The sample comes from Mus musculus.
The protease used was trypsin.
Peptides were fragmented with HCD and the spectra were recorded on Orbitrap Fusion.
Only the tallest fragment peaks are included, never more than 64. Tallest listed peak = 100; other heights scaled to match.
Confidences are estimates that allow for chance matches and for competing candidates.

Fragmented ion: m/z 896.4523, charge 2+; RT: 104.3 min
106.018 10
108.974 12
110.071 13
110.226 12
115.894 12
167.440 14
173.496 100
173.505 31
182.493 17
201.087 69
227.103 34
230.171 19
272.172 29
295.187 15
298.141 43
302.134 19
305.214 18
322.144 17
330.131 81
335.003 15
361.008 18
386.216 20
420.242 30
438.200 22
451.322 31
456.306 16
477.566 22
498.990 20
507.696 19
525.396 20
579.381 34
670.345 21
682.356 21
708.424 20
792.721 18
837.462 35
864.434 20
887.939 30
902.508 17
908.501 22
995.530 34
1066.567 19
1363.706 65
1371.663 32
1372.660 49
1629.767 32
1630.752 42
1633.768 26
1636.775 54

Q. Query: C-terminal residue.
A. Lysine (K)

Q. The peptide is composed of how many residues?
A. 14 residues.

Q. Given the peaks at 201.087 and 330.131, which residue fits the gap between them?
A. The separation is 129.044, consistent with glutamate (E) at residue mass 129.043.

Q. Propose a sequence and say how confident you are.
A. [+42.0106]-SAEVPEAASAEEQK[+304.2071], confident, 99%

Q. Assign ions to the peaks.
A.
ion	m/z
y1	451.322
y2	579.381
y3	708.424
y4	837.462
y5	908.501
y6	995.530
y7	1066.567
y10	1363.706
y10++	682.356
b2	201.087
b3	330.131
a3	302.134
precursor-NH3++	887.939
int. PEA	298.141
cleaved tag	305.214

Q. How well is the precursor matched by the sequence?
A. The theoretical m/z is 896.4502, which gives an error of +2.3 ppm.

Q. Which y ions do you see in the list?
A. y1, y2, y3, y4, y5, y6, y7 and y10.